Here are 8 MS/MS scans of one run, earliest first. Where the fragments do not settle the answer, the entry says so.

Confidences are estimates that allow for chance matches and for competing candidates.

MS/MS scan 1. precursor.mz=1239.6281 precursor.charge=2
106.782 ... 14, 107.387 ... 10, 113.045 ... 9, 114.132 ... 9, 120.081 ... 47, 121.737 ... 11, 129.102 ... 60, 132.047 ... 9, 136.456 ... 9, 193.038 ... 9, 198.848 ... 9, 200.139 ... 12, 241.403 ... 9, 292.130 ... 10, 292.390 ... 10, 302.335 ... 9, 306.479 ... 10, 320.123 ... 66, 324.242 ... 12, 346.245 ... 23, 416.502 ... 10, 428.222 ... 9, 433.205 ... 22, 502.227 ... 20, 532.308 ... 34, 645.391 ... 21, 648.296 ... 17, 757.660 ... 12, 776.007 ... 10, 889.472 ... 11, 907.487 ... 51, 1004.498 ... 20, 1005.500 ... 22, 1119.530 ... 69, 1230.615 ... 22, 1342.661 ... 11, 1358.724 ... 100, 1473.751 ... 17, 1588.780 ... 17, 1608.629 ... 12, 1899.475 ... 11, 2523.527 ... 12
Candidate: N[Deamidated]GFIQSLKDDPSQSTNVLGEAKK selected as M+1
Confidence: 0.90
Not ruled out: none in contention
Bonds covered: 9 of 22; Measured neutral mass: 2477.242 Da (M+1 peak)
Fragment matches:
120.08: F immonium
129.10: y1-H2O+
200.14: int AK
292.13: a3+
320.12: b3+
346.25: y3+
433.21: b4+
532.31: y5+
645.39: y6+
648.30: b6+
889.47: b8+
1004.50: b9+
1005.50: b9+ isotope
1119.53: b10+
1230.62: precursor-NH3++
1358.72: y13+
1473.75: y14+
1588.78: y15+

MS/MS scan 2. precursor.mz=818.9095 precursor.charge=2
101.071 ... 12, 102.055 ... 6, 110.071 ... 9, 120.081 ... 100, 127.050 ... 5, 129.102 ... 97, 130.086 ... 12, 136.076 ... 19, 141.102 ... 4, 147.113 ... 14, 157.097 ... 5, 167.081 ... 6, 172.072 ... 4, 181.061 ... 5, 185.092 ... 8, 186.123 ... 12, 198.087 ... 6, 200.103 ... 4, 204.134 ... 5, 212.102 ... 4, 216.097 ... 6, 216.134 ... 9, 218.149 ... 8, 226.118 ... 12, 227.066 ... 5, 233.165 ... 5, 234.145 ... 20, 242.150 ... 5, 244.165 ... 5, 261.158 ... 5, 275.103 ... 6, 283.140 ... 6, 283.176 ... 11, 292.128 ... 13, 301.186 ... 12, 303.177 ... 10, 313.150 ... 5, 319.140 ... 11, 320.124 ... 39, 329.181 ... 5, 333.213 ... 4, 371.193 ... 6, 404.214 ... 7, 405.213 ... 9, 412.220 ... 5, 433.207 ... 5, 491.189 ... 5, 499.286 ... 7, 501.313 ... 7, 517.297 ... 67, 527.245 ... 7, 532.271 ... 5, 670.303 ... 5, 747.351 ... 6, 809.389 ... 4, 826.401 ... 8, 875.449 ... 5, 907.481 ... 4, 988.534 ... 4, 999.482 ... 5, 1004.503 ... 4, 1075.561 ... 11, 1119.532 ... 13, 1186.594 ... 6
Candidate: N[Deamidated]GFIQSLKDDPSVSK selected as M+1
Confidence: 0.90
Not ruled out: none in contention
Bonds covered: 11 of 14; Measured neutral mass: 1635.804 Da (M+1 peak)
Fragment matches:
101.07: Q immonium
120.08: F immonium
129.10: y1-H2O+
130.09: y1-NH3+
147.11: y1+
157.10: int PS-CO
167.08: int PS-H2O
185.09: int PS
198.09: int QS-H2O
216.10: int QS
216.13: y2-H2O+
233.17: int FI-CO
234.15: y2+
242.15: int IQ
261.16: int FI
292.13: a3+
320.12: b3+
329.18: int IQS
333.21: y3+
371.19: int PSVS
405.21: a4+
433.21: b4+
499.29: y5-H2O+
517.30: y5+
747.35: y7+
875.45: y8+
988.53: y9+
1004.50: b9+
1075.56: y10+
1119.53: b10+
1186.59: y11-NH3+

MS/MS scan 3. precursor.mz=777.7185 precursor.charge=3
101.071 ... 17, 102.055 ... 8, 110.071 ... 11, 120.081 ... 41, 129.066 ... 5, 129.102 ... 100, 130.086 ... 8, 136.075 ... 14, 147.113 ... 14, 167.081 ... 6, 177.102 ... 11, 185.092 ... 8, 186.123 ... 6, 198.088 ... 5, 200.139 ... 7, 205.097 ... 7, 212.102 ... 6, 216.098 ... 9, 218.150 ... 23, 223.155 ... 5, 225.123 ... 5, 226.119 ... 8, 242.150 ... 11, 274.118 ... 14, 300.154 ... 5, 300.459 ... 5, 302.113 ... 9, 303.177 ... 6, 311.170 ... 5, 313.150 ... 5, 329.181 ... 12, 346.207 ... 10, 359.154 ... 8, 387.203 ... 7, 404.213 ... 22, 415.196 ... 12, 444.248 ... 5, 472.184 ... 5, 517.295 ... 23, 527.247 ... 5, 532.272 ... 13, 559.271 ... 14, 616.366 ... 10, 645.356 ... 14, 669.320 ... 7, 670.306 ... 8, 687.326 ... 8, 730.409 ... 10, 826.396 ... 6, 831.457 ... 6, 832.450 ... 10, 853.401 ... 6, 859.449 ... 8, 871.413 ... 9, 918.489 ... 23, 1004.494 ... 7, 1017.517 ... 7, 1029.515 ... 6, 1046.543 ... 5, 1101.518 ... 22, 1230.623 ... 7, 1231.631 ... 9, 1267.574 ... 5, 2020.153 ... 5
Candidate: N[Ammonia-loss]GFIQSLKDDPSQSTNVLGEAK
Confidence: 0.70
Not ruled out: none in contention
Measured neutral mass: 2330.134 Da
Fragment matches:
101.07: Q immonium
102.06: E immonium
120.08: F immonium
129.10: y1-H2O+
130.09: y1-NH3+
147.11: y1+
200.14: y2-H2O+
218.15: y2+
274.12: a3+
300.15: int LGE
302.11: b3+
313.15: int PSQ
329.18: y3-H2O+
359.15: int KDD
387.20: a4+
404.21: y4+
415.20: b4+
444.25: int SLKD
517.30: y5+
616.37: y6+
730.41: y7+
831.46: y8+
918.49: y9+
1029.52: y10-NH3+
1046.54: y10+
1101.52: b10+
1230.62: y12+
1231.63: y12+ isotope

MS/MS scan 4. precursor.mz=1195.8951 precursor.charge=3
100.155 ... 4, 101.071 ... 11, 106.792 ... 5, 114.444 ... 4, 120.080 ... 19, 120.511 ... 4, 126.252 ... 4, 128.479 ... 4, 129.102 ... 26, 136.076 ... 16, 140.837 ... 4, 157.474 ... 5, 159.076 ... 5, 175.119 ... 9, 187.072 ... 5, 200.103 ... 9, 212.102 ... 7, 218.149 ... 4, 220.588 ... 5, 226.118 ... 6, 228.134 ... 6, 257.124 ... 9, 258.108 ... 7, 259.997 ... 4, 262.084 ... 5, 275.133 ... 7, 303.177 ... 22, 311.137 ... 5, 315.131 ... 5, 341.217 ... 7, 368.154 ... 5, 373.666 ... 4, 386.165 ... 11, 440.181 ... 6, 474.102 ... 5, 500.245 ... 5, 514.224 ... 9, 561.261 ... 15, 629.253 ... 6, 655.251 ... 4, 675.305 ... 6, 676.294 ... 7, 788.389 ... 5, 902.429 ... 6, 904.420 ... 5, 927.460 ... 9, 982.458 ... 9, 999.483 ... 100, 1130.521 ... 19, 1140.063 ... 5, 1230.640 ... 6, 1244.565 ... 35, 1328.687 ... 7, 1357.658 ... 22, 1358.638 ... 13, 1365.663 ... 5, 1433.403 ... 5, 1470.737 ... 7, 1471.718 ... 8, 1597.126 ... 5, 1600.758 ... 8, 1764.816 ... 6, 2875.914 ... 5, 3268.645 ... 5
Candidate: ADAQQN[Deamidated]KFNKDQQSAFYEILNMPNLNEEQR selected as M+1
Confidence: 0.50
Not ruled out: ADAQQN[Deamidated]KFN[Deamidated]KDQQSAFYEILNMPNLNEEQR [0.15]; ADAQQN[Deamidated]KFNKDQQ[Deamidated]SAFYEILNMPNLNEEQR [0.10]; ADAQQN[Deamidated]KFNKDQ[Deamidated]QSAFYEILNMPNLNEEQR [0.10]
Measured neutral mass: 3584.663 Da (M+1 peak)
Fragment matches, taking the likeliest candidate:
101.07: Q immonium
120.08: F immonium
136.08: Y immonium
159.08: a2+
175.12: y1+
187.07: b2+
200.10: int AQ
212.10: int PN
228.13: int LN
257.12: int QQ
258.11: b3+
303.18: y2+
311.14: int FY
315.13: int DAQ
341.22: int ILN
368.15: b4-H2O+
386.17: b4+
440.18: int FYE
500.25: y8++
514.22: b5+
561.26: y4+
629.25: b6+
675.31: y5+
788.39: y6+
902.43: y7+
904.42: b8+
982.46: y8-NH3+
999.48: y8+
1130.52: y9+
1244.57: y10+
1357.66: y11+
1470.74: y12+

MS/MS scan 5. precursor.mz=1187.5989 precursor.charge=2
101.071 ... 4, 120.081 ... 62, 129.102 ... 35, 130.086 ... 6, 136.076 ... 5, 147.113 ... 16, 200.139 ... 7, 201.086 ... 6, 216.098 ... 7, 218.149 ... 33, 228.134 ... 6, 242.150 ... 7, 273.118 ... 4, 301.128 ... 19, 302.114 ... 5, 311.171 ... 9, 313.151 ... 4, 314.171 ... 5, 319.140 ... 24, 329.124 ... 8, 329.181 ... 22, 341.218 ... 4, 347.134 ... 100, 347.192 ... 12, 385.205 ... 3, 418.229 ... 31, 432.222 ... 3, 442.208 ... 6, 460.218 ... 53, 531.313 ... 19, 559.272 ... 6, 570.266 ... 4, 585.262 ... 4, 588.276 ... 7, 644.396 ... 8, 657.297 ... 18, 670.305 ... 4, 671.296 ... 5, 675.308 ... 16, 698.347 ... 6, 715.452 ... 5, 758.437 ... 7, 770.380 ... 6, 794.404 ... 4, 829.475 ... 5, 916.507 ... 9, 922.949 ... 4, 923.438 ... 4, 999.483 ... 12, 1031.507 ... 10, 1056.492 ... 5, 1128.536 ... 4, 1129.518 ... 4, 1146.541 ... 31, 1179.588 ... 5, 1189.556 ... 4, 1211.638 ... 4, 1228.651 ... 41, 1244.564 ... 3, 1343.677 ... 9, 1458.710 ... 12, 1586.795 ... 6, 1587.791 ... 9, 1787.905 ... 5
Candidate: [Formyl]-NGFIQSLKDDPSQSANLLAEAK
Confidence: 0.90
Not ruled out: none in contention
Precursor error: +0.9 ppm; Bonds covered: 16 of 21; Measured neutral mass: 2373.183 Da
Fragment matches:
101.07: Q immonium
120.08: F immonium
129.10: y1-H2O+
130.09: y1-NH3+
147.11: y1+
200.14: y2-H2O+
201.09: int AE
216.10: int QS
218.15: y2+
228.13: int NL
242.15: int IQ
273.12: int SAN
313.15: int PSQ
314.17: int LAE
319.14: a3+
329.12: b3-H2O+
329.18: y3-H2O+
341.22: int NLL
347.13: b3+
347.19: y3+
385.21: int LAEA
418.23: y4+
432.22: a4+
442.21: b4-H2O+
460.22: b4+
531.31: y5+
570.27: b5-H2O+
585.26: int PSQSAN
588.28: b5+
644.40: y6+
657.30: b6-H2O+
675.31: b6+
758.44: y7+
770.38: b7-H2O+
829.48: y8+
916.51: y9+
1031.51: b9+
1128.54: b10-H2O+
1129.52: b10-NH3+
1146.54: b10+
1228.65: y12+
1343.68: y13+
1586.80: y15+
1587.79: y15+ isotope

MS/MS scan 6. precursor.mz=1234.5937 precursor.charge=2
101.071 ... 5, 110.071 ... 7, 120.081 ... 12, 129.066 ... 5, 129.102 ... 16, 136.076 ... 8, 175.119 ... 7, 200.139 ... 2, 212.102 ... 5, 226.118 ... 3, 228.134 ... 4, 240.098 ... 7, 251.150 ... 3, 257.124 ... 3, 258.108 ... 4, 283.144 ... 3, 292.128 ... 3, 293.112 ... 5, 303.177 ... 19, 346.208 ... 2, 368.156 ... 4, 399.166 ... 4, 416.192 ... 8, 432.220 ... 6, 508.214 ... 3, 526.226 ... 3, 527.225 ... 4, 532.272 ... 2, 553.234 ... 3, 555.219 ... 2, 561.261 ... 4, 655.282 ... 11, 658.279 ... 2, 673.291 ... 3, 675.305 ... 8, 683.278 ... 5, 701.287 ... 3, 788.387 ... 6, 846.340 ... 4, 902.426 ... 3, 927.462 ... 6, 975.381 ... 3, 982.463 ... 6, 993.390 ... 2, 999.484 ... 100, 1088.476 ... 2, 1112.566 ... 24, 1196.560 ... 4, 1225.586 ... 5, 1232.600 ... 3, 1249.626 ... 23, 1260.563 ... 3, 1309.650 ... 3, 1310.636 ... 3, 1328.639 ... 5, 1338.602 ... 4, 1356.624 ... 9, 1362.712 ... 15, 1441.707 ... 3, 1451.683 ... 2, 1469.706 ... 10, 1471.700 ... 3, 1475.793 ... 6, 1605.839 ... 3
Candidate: EQQN[Ammonia-loss]AFYEILHLPNLNEEQR
Confidence: 0.45
Not ruled out: none in contention
Measured neutral mass: 2467.173 Da
Fragment matches:
101.07: Q immonium
110.07: H immonium
120.08: F immonium
136.08: Y immonium
175.12: y1+
200.14: int NL-CO
212.10: int PN
228.13: int NL
240.10: b2-H2O+
251.15: int LH
257.12: int QQ
258.11: b2+
293.11: int YE
303.18: y2+
368.16: b3-H2O+
432.22: y3+
561.26: y4+
658.28: y5-NH3+
673.29: a6+
675.31: y5+
683.28: b6-H2O+
701.29: b6+
788.39: y6+
846.34: b7-H2O+
902.43: y7+
975.38: b8-H2O+
982.46: y8-NH3+
993.39: b8+
999.48: y8+
1088.48: b9-H2O+
1112.57: y9+
1225.59: precursor-H2O++
1232.60: y10-NH3+
1249.63: y10+
1338.60: b11-H2O+
1356.62: b11+
1362.71: y11+
1441.71: a12+
1451.68: b12-H2O+
1469.71: b12+
1475.79: y12+

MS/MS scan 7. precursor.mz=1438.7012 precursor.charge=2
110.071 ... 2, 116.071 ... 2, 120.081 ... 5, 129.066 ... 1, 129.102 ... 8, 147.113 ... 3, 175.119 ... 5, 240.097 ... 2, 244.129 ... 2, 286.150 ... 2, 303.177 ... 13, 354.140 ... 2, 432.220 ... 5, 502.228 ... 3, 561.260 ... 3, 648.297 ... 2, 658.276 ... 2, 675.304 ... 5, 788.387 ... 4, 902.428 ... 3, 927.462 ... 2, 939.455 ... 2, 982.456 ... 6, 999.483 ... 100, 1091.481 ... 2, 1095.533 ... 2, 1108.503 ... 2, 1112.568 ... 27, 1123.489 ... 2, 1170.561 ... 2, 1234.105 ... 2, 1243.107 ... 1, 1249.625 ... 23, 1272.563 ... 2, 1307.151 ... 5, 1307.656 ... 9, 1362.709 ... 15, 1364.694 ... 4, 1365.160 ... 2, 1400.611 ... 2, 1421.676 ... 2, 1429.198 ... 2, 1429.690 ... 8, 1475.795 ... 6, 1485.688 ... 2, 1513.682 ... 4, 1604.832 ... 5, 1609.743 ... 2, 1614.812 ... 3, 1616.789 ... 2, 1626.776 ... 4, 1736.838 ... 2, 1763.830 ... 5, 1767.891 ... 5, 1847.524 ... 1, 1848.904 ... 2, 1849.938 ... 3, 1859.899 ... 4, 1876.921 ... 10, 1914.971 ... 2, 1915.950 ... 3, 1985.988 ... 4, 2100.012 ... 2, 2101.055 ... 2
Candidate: FN[Deamidated]KEQQNAFYEILHLPNLNEEQR selected as M+1
Confidence: 0.90
Not ruled out: none in contention
Bonds covered: 19 of 22; Measured neutral mass: 2875.388 Da (M+1 peak)
Fragment matches:
110.07: H immonium
120.08: F immonium
175.12: y1+
244.13: int N[Deamidated]K
286.15: y2-NH3+
303.18: y2+
432.22: y3+
502.23: b4-H2O+
561.26: y4+
648.30: b5+
658.28: y5-NH3+
675.30: y5+
788.39: y6+
902.43: y7+
982.46: y8-NH3+
999.48: y8+
1091.48: b9-NH3+
1095.53: y9-NH3+
1108.50: b9+
1112.57: y9+
1234.11: y20-H2O++
1243.11: y20++
1249.63: y10+
1307.15: y21++
1307.66: y21++ isotope
1362.71: y11+
1400.61: b11+
1429.20: precursor-H2O++
1429.69: precursor-NH3++
1475.80: y12+
1485.69: a12+
1513.68: b12+
1604.83: y13+
1609.74: b13-NH3+
1626.78: b13+
1763.83: b14+
1767.89: y14+
1859.90: b15-NH3+
1876.92: b15+
1914.97: y15+
1985.99: y16+

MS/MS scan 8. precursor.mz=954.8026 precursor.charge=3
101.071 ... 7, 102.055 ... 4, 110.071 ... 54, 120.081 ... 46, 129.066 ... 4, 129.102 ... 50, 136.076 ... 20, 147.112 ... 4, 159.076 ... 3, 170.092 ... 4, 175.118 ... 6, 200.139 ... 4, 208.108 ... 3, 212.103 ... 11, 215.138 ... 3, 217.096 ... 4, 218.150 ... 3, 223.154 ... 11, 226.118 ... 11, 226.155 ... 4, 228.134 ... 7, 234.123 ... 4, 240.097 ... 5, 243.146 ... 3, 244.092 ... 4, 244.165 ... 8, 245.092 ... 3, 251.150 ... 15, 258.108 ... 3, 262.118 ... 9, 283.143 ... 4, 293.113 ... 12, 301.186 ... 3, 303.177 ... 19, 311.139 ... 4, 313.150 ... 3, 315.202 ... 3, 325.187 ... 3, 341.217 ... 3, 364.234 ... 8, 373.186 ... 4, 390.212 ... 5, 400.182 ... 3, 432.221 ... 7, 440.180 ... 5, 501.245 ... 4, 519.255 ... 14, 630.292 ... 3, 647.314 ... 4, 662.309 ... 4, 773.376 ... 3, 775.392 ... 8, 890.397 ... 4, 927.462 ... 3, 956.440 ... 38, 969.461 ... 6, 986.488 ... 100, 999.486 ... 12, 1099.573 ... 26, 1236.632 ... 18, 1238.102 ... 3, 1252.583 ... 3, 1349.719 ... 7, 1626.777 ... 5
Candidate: FNKEQQN[Deamidated]AFYEILHLPNLTEEQR
Confidence: 0.80
Not ruled out: FNKEQQ[Deamidated]NAFYEILHLPNLTEEQR [0.20]
Measured neutral mass: 2861.386 Da
Fragment matches, taking the likeliest candidate:
101.07: Q immonium
102.06: E immonium
110.07: H immonium
120.08: F immonium
136.08: Y immonium
175.12: y1+
200.14: int NL-CO
212.10: int PN
215.14: int LT
223.15: int LH-CO
228.13: int NL
234.12: a2+
240.10: int EQ-H2O
243.15: int NK
244.09: int QN[Deamidated]
245.09: b2-NH3+
251.15: int LH
258.11: int EQ
262.12: b2+
283.14: int FY-CO
293.11: int YE
303.18: y2+
311.14: int FY
325.19: int LPN
364.23: int ILH
373.19: b3-NH3+
390.21: b3+
432.22: y3+
440.18: int FYE
501.25: b4-H2O+
519.26: b4+
630.29: b5-NH3+
647.31: b5+
662.31: y5+
775.39: y6+
890.40: b7+
969.46: y8-NH3+
986.49: y8+
1099.57: y9+
1236.63: y10+
1349.72: y11+
1626.78: b13+

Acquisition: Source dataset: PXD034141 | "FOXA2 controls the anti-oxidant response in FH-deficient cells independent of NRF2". The biological source of the sample is Mus musculus. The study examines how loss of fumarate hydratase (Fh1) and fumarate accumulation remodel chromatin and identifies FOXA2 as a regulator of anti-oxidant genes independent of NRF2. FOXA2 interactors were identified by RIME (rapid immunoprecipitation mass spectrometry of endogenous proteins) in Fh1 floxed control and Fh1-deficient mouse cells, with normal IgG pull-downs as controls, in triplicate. Sample conditions: strain: Fh1fl/fl cell line; material: cells; genotype: wild type (Fh1 floxed); treatment: normal IgG pull-down; time: 48 hours culture; extract: RIME immunoprecipitation, on-bead tryptic digest. Digestion was done with trypsin. The instrument in this experiment was Q Exactive HF; ions were fragmented by HCD.